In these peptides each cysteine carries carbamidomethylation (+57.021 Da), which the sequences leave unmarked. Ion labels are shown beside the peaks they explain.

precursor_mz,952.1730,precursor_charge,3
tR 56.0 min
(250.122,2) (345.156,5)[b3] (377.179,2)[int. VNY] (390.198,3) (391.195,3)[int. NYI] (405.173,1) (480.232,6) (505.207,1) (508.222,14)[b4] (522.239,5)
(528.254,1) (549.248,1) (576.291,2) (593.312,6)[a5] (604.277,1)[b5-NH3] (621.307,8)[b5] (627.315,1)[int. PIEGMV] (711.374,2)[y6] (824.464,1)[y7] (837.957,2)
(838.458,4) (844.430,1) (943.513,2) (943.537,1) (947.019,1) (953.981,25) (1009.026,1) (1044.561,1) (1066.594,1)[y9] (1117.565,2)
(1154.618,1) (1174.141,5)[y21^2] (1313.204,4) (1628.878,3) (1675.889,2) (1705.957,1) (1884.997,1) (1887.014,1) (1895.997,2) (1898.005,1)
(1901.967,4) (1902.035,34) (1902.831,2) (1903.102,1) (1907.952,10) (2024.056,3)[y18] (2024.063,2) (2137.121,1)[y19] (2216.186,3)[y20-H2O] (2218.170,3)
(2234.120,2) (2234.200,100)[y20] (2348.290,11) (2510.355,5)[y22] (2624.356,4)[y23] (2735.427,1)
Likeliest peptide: MVNYIPIEGMVSQNVLNKIHNIEAK
Estimated probability: 90%
PTMs: none; Calculated monoisotopic mass: 2853.4881 Da; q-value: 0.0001; From protein: DUF4403 family protein (D1632_02545, A0A3M7LI18); Position in protein: 167-191; Protein's organism: Chryseobacterium nematophagum; Stretches of unproven order: M1-V2, E8-L16, N17-K18, H20-K25

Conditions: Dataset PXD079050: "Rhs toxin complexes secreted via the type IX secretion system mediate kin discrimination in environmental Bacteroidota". This one is from Chryseobacterium nematophagum. Recorded for this sample: material: culture supernatant (secreted proteins); genotype: wild type; time: overnight culture; extract: TCA precipitation. Enzyme used for proteolysis: trypsin. Measured on timsTOF HT.